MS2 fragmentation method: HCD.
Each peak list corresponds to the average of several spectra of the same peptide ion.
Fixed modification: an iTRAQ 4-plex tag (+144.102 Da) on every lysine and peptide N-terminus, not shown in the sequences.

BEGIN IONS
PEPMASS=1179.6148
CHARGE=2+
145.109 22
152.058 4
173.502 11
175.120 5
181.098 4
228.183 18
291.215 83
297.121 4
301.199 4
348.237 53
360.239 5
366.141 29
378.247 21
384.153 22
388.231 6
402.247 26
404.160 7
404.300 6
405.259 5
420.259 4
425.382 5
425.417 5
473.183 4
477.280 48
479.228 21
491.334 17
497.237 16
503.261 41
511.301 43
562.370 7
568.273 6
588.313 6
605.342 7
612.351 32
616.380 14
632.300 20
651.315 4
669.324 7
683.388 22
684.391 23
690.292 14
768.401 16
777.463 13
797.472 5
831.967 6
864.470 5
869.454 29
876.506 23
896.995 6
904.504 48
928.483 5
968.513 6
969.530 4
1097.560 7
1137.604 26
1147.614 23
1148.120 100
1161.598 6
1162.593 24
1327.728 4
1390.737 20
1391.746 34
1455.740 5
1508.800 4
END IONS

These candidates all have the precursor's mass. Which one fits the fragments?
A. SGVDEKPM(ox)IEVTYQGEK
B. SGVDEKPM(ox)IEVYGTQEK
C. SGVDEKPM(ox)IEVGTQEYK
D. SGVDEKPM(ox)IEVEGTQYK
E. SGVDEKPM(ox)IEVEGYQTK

Best fit: A
Matched b and y fragment ions: 14 for A, 11 for B, 10 for C, 11 for D and 11 for E.

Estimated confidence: almost certain
Fragment annotation: 291.215 [y1]; 477.280 [y3]; 904.504 [b6]; 503.261 [b4]; 869.454 [y6]; 402.247 [y2-H2O]; 1147.614 [p-CH4SO²⁺]; 876.506 [a6]; 145.109 [cleaved tag]; 632.300 [b5]; 1390.737 [b10]; 768.401 [y5]; 1097.560 [y8]; 605.342 [y4]; 968.513 [y7]; 588.313 [y4-NH3]; 388.231 [b3]; 360.239 [a3]; 928.483 [y13²⁺]; 969.530 [y7 iso1]; 420.259 [y2]